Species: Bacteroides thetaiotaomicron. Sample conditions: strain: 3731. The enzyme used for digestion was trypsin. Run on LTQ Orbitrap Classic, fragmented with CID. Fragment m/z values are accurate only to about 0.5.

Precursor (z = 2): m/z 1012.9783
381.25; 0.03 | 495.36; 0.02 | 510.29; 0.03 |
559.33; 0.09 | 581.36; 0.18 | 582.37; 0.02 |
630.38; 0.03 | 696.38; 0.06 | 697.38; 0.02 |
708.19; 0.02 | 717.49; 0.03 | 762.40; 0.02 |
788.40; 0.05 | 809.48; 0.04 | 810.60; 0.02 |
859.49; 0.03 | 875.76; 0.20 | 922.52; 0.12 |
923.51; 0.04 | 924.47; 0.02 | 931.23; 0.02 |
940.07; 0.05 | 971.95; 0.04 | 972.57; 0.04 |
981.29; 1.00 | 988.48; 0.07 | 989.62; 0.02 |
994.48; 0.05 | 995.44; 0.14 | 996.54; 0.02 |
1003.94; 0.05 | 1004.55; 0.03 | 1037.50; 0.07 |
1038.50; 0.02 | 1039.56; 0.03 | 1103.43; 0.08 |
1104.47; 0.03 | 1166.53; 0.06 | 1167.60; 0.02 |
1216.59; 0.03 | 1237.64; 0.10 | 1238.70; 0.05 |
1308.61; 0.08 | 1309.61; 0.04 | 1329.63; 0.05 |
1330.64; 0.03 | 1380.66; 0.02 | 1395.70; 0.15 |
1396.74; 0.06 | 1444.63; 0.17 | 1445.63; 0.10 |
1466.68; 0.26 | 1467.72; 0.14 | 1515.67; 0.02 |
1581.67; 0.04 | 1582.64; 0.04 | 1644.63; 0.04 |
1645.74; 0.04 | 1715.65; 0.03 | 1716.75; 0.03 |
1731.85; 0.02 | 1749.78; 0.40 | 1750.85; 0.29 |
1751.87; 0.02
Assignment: M(ox)KPADASAAEDLLDAEAYK [99%]
Modified residues: oxidation on M1
Chemical formula: C86H137N21O33S
Share of listed intensity explained: 69%
Cleavages seen: 14 of 18
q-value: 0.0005
Organism: Bacteroides thetaiotaomicron
Fragment assignments: 381.25 y3, 510.29 y4, 559.33 b5, 581.36 y5, 582.37 y5 isotope, 630.38 b6, 696.38 y6, 697.38 y6 isotope, 717.49 b7, 788.40 b8, 809.48 y7, 810.60 y7 isotope, 859.49 b9, 875.76 y17++, 922.52 y8, 923.51 y8 isotope, 988.48 b10, 989.62 b10 isotope, 1003.94 precursor-H2O++, 1037.50 y9, 1038.50 y9 isotope, 1103.43 b11, 1104.47 b11 isotope, 1166.53 y10, 1167.60 y10 isotope, 1216.59 b12, 1237.64 y11, 1238.70 y11 isotope, 1308.61 y12, 1309.61 y12 isotope, 1329.63 b13, 1330.64 b13 isotope, 1395.70 y13, 1396.74 y13 isotope, 1444.63 b14, 1445.63 b14 isotope, 1466.68 y14, 1467.72 y14 isotope, 1515.67 b15, 1581.67 y15, 1582.64 y15 isotope, 1644.63 b16, 1645.74 b16 isotope, 1731.85 y17-H2O, 1749.78 y17, 1750.85 y17 isotope